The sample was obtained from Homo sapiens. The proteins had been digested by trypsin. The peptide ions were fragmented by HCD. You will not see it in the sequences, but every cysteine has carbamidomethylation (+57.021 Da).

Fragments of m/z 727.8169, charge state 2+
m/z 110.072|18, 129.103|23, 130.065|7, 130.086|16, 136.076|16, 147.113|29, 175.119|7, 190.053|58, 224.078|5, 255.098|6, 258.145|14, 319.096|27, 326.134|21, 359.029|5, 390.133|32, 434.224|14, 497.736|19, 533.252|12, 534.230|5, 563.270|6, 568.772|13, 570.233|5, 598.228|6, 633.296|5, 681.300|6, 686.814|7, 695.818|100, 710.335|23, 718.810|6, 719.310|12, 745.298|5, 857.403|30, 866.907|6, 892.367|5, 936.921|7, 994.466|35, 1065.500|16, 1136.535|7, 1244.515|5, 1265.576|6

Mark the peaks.
147.113 → y1
434.224 → y4
563.270 → y5
710.335 → y6
857.403 → y7
994.466 → y8
497.736 → y8++
1065.500 → y9
533.252 → y9++
1136.535 → y10
568.772 → y10++
1265.576 → y11
633.296 → y11++
190.053 → b1
319.096 → b2
390.133 → b3
598.228 → b5
745.298 → b6
892.367 → b7
129.103 → y1-H2O
130.086 → y1-NH3
258.145 → y2-H2O
255.098 → b2-CH4SO
326.134 → b3-CH4SO
534.230 → b5-CH4SO
681.300 → b6-CH4SO
1244.515 → b11-CH4SO
570.233 → a5
695.818 → p-CH4SO++
718.810 → p-H2O++
110.072 → imm. H

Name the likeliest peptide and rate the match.
(+42.01)-M(+15.99)EAAHFFEGTEK, probability 99%